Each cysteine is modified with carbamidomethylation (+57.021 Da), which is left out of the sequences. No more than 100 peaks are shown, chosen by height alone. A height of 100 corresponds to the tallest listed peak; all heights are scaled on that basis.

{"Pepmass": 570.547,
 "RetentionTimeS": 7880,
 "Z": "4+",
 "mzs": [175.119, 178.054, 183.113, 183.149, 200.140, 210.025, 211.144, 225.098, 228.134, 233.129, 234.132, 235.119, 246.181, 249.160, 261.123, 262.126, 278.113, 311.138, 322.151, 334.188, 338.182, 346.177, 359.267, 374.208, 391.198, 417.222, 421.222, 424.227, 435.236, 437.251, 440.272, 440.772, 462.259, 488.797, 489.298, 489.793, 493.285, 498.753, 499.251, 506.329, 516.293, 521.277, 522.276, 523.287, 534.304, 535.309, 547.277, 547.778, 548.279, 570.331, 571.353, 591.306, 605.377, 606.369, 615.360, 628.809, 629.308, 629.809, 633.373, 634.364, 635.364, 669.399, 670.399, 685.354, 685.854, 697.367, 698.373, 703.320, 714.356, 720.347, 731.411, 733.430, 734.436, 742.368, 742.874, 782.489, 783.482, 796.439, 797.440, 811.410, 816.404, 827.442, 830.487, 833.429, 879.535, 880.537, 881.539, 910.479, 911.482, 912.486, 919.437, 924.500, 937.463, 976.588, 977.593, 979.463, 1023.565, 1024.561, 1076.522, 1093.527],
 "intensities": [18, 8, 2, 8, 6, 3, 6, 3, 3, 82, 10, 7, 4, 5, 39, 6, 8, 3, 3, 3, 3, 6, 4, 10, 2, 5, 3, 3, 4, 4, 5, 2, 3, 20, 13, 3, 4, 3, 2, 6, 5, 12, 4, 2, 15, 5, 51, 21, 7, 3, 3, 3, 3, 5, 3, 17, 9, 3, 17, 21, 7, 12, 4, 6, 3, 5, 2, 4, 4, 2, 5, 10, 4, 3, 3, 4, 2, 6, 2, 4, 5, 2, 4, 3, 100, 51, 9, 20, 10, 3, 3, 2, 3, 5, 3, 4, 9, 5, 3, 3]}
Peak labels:
  175.119 y1+
  322.151 int PHS
  334.188 b3+
  338.182 int HSL
  374.208 int IYP
  391.198 int YNI
  417.222 y6++
  421.222 b4+
  435.236 int PHSL
  437.251 int HSLV
  462.259 y3+
  498.753 y7++
  499.251 y7++ isotope
  516.293 b5-H2O+
  534.304 b5+
  535.309 b5+ isotope
  547.277 y8++
  547.778 y8++ isotope
  548.279 y8++ 2nd isotope
  591.306 y4+
  605.377 a6+
  615.360 b6-H2O+
  628.809 y9++
  629.308 y9++ isotope
  629.809 y9++ 2nd isotope
  633.373 b6+
  685.354 y10++
  685.854 y10++ isotope
  697.367 int PHSLVY
  698.373 int PHSLVY isotope
  703.320 y5-NH3+
  720.347 y5+
  742.368 y11++
  742.874 y11++ isotope
  796.439 b7+
  797.440 b7+ isotope
  816.404 y6-NH3+
  833.429 y6+
  910.479 b8+
  911.482 b8+ isotope
  912.486 b8+ 2nd isotope
  979.463 y7-NH3+
  1023.565 b9+
  1024.561 b9+ isotope
  1076.522 y8-NH3+
Leading candidate: VPHSLVYNIYPYLEEMRR (near certain)
Chemical formula: C105H159N27O28S; Calculated monoisotopic mass: 2278.1569 Da; Explained intensity: 36%; Cleavages seen: 14 of 17; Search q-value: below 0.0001
Likely also present: YPPIYFLVK (2+), giving y2+ 246.181, b2+ 261.123, y3+ 359.267, y5+ 669.399, y7+ 879.535, y8+ 976.588

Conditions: Species listed for the study: Leishmania tarentolae and Trypanosoma cruzi cruzi. The proteins underwent trypsin digestion. Instrument: Q Exactive (fragmentation by HCD).